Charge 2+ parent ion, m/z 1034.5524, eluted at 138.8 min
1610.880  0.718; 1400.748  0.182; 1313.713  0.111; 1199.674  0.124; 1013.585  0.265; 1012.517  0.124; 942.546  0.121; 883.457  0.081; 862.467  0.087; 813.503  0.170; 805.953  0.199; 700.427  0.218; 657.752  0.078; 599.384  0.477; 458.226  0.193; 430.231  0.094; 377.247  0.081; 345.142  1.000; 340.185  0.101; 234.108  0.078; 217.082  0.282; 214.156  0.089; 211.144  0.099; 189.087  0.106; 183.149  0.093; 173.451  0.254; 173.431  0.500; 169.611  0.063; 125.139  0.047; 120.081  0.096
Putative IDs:
1. SEQIPLSNWAELTPELLK (0.99)
Calculated monoisotopic mass: 2067.0888 Da
Mass error: +0.7 ppm
Explained intensity: 74%
Source protein: Ropporin-1 (Ropn1, Q9ESG2)
Stretches of unproven order: S1-E2, P5-L6, P14-K18
Identified fragments: 183.149 [int IP-CO]; 189.087 [a2]; 211.144 [int IP]; 217.082 [b2]; 340.185 [int PEL]; 345.142 [b3]; 430.231 [a4]; 458.226 [b4]; 599.384 [y5]; 700.427 [y6]; 805.953 [y14(2+)]; 813.503 [y7]; 942.546 [y8]; 1013.585 [y9]; 1199.674 [y10]; 1313.713 [y11]; 1400.748 [y12]; 1610.880 [y14]

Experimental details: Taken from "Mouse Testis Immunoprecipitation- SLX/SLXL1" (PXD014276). The sample under study is from Mus musculus. The protein sample was treated with trypsin for digestion. Fragmentation technique: HCD.